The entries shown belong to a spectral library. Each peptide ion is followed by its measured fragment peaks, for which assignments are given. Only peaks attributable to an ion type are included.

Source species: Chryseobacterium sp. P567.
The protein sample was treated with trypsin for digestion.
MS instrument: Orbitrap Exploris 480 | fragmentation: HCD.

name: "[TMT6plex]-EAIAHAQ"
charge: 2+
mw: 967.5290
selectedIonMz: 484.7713
ms2:
  - [110.071, 1000, "immonium H"]
  - [147.076, 94, "y1"]
  - [181.108, 35, "internal-AH-CO"]
  - [201.087, 48, "y2-NH3"]
  - [209.103, 78, "internal-AH"]
  - [218.113, 98, "y2"]
  - [230.170, 25, "cleaved tag"]
  - [280.141, 14, "internal-AHA"]
  - [355.173, 42, "y3"]
  - [359.213, 38, "b1"]
  - [376.219, 239, "b5++"]
  - [402.254, 15, "a2"]
  - [411.737, 58, "b6++"]
  - [430.250, 135, "b2"]
  - [515.339, 49, "a3"]
  - [543.334, 320, "b3"]
  - [586.376, 49, "a4"]
  - [614.371, 981, "b4"]
  - [723.434, 39, "a5"]
  - [751.428, 44, "b5"]
Conf.: probable